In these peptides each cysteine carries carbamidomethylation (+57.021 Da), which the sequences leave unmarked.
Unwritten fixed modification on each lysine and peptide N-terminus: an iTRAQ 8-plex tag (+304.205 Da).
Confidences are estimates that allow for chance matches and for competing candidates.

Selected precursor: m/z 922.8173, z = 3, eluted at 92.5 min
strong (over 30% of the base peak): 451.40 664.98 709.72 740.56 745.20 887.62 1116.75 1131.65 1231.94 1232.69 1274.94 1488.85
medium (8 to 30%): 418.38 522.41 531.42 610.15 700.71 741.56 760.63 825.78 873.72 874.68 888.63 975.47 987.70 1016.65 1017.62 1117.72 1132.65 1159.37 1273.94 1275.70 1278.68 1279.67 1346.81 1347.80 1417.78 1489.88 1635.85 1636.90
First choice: LLTQLNETEAAFDEFW(diox)AK 90%
Modifications: dioxidation on W16 | Chemical formula: C112[13C]14H192N28[15N]2O39 | Calculated mass: 2765.4373 Da | Intensity explained: 74% | Bonds covered: 15 of 17 | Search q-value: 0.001 | Neutral mass: 2765.430 Da
Peak assignments: 418.38 (b1); 451.40 (y1); 522.41 (y2); 531.42 (b2); 664.98 (b9-18^2+); 700.71 (b10-18^2+); 709.72 (b10^2+); 740.56 (y3); 741.56 (y3 isotope); 745.20 (b11^2+); 760.63 (b4); 825.78 (y11^2+); 873.72 (b5); 874.68 (b5 isotope); 887.62 (y4); 888.63 (y4 isotope); 987.70 (b6); 1016.65 (y5); 1017.62 (y5 isotope); 1116.75 (b7); 1117.72 (b7 isotope); 1131.65 (y6); 1132.65 (y6 isotope); 1278.68 (y7); 1279.67 (y7 isotope); 1346.81 (b9); 1347.80 (b9 isotope); 1417.78 (b10); 1488.85 (b11); 1489.88 (b11 isotope); 1635.85 (b12); 1636.90 (b12 isotope)

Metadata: Organism: Rattus rattus. The sample: material: INS-1E insulinoma cells; strain: INS-1E. Digestion enzyme: trypsin. Acquisition: CID on LTQ Orbitrap Velos. Fragment m/z values are accurate only to about 0.5.